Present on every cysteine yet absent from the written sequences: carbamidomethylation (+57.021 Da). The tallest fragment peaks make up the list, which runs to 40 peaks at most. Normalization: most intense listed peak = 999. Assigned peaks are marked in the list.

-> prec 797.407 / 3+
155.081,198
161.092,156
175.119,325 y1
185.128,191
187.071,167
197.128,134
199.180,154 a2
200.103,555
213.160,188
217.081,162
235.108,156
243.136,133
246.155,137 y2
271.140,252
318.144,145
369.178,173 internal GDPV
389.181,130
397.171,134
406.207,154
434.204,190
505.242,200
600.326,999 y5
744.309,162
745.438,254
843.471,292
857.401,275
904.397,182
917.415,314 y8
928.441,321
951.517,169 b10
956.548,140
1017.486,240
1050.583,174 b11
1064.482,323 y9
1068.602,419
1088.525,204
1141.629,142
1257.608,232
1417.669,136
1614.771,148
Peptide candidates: {"LLEGVAGDPVVYLFSDDPAWAR": 0.90}
Calculated mass: 2389.1954 Da; Bond coverage: 7 of 21; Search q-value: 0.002; Taxon: Ruegeria pomeroyi; Residues whose order the peaks leave open: L1-V10, Y12-L13, S15-D17, P18-W20

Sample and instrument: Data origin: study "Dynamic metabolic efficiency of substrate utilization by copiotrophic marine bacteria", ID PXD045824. The study covers Alteromonas macleodii and Ruegeria pomeroyi DSS-3. Sample details: strain: DSS-3; material: cells; medium: acetate. Protease: trypsin. The measurements were made on Orbitrap Fusion.